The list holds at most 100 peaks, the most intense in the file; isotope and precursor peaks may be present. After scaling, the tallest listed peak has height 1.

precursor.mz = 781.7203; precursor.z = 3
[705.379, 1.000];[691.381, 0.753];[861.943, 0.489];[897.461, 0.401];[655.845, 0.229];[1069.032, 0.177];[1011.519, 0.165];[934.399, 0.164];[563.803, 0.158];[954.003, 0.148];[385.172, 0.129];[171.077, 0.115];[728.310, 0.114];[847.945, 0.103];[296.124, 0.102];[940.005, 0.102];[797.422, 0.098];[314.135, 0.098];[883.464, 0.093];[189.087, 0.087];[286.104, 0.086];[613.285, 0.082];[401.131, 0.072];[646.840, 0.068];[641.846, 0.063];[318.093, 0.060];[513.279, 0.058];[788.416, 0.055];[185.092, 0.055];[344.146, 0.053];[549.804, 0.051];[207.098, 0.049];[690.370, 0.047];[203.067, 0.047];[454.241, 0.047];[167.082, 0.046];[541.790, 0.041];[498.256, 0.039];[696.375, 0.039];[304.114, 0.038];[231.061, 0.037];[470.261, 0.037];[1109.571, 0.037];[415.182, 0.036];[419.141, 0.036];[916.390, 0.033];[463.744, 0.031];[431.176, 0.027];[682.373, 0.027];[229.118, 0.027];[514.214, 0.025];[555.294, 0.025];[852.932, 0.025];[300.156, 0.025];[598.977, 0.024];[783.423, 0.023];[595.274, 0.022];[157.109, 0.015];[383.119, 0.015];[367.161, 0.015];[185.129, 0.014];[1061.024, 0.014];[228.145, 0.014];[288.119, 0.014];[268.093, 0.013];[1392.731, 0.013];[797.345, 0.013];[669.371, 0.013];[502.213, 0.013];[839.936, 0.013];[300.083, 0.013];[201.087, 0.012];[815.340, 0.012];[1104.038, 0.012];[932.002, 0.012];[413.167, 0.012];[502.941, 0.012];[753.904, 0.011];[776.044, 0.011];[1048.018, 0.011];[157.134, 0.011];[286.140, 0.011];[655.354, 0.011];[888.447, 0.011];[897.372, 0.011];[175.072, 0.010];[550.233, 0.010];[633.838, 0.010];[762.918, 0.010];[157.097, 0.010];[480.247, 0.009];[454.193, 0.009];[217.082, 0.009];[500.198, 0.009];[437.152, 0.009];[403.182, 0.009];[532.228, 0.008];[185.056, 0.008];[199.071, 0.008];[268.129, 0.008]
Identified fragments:
mz,ion
207.098,y2
437.152,y4
550.233,y5
934.399,y9
228.145,b2
454.241,b4
555.294,b5
463.744,b8²⁺
513.279,b9²⁺
563.803,b10²⁺
655.845,b12²⁺
705.379,b13²⁺
753.904,b14²⁺
797.422,b15²⁺
861.943,b16²⁺
897.461,b17²⁺
954.003,b18²⁺
1011.519,b19²⁺
1069.032,b20²⁺
189.087,y2-H2O
304.114,y3-H2O
419.141,y4-H2O
532.228,y5-H2O
916.390,y9-H2O
1109.571,b10-NH3
646.840,b12-H2O²⁺
1392.731,b13-NH3
696.375,b13-H2O²⁺
788.416,b15-H2O²⁺
852.932,b16-H2O²⁺
1104.038,b21-NH3²⁺
776.044,prec-NH3³⁺
157.097,internal PS-CO
157.134,internal AL-CO
167.082,internal PS-H2O
175.072,internal DS-CO
185.056,internal DS-H2O
185.092,internal PS
185.129,internal AL
199.071,internal SE-H2O
201.087,internal EA
203.067,internal DS
217.082,internal SE
229.118,internal LD
231.061,internal DD
268.129,internal TPS-H2O
286.140,internal TPS
288.119,internal SEA
296.124,internal PSE-H2O
300.083,internal DDS-H2O
300.156,internal ALD
314.135,internal PSE
318.093,internal DDS
344.146,internal LDD
385.172,internal PSEA
415.182,internal ALDD
431.176,internal LDDS
498.256,internal PSEAL
613.285,internal PSEALD
Best candidate: RAPETRSQVTPSVPSEALDDST [very high, 99%]
PTMs: none
Chemical formula: C96H159N29O39
Error: +1.7 ppm
Share of listed intensity explained: 70%
Bond coverage: 15 of 21
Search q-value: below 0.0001
Neutral mass: 2342.139 Da
Stretches of unproven order: R1-A2, P3-E4, R6-Q8, P11-S12, S21-T22

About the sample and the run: Proteolytic digestion was not part of the sample preparation. The mass spectrometer was Q Exactive.